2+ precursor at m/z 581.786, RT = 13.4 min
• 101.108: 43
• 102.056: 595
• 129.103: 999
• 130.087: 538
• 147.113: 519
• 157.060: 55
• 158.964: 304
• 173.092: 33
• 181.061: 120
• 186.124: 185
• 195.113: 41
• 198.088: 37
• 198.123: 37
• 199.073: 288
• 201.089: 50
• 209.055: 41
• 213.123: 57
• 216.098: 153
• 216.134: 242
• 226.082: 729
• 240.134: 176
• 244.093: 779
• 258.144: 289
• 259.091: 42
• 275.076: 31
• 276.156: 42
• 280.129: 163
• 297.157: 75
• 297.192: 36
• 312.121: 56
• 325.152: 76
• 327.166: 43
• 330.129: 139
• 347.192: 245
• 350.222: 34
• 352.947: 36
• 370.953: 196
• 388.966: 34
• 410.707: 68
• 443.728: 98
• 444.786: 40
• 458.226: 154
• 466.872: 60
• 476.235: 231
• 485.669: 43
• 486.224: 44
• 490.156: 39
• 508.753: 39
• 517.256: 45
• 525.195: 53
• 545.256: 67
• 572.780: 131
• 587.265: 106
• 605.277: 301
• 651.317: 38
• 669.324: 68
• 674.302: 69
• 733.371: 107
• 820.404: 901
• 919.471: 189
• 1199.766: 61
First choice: ENVSKEEAEK
Posterior probability: 99%
Modifications: none | Elemental formula: C47H79N13O21 | Monoisotopic mass: 1161.5513 Da | Explained intensity: 75% | Cleavages seen: 9 of 9 | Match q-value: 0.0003 | Measured neutral mass: 1161.557 Da | Stretches of unproven order: none
Peak identities:
• 101.108: 43 [imm K]
• 102.056: 595 [a1]
• 129.103: 999 [y1-H2O]
• 130.087: 538 [y1-NH3]
• 147.113: 519 [y1]
• 157.060: 55 [?]
• 158.964: 304 [?]
• 173.092: 33 [?]
• 181.061: 120 [?]
• 186.124: 185 [?]
• 195.113: 41 [?]
• 198.088: 37 [?]
• 198.123: 37 [internal-SK-H2O]
• 199.073: 288 [?]
• 201.089: 50 [?]
• 209.055: 41 [?]
• 213.123: 57 [?]
• 216.098: 153 [a2]
• 216.134: 242 [internal-SK]
• 226.082: 729 [b2-H2O]
• 240.134: 176 [?]
• 244.093: 779 [b2]
• 258.144: 289 [y2-H2O]
• 259.091: 42 [internal-EE]
• 275.076: 31 [?]
• 276.156: 42 [y2]
• 280.129: 163 [?]
• 297.157: 75 [?]
• 297.192: 36 [?]
• 312.121: 56 [internal-EEA-H2O]
• 325.152: 76 [b3-H2O]
• 327.166: 43 [?]
• 330.129: 139 [internal-EEA]
• 347.192: 245 [y3]
• 350.222: 34 [?]
• 352.947: 36 [?]
• 370.953: 196 [?]
• 388.966: 34 [?]
• 410.707: 68 [y7++]
• 443.728: 98 [?]
• 444.786: 40 [?]
• 458.226: 154 [y4-H2O]
• 466.872: 60 [?]
• 476.235: 231 [y4]
• 485.669: 43 [?]
• 486.224: 44 [?]
• 490.156: 39 [?]
• 508.753: 39 [y9-NH3++]
• 517.256: 45 [y9++]
• 525.195: 53 [?]
• 545.256: 67 [?]
• 572.780: 131 [prec-H2O++]
• 587.265: 106 [y5-H2O]
• 605.277: 301 [y5]
• 651.317: 38 [?]
• 669.324: 68 [b6-H2O]
• 674.302: 69 [?]
• 733.371: 107 [y6]
• 820.404: 901 [y7]
• 919.471: 189 [y8]
• 1199.766: 61 [?]

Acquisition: The sample: organism: Treponema sp. T19; material: cell pellet. The enzyme used for digestion was trypsin. MS instrument: Q Exactive.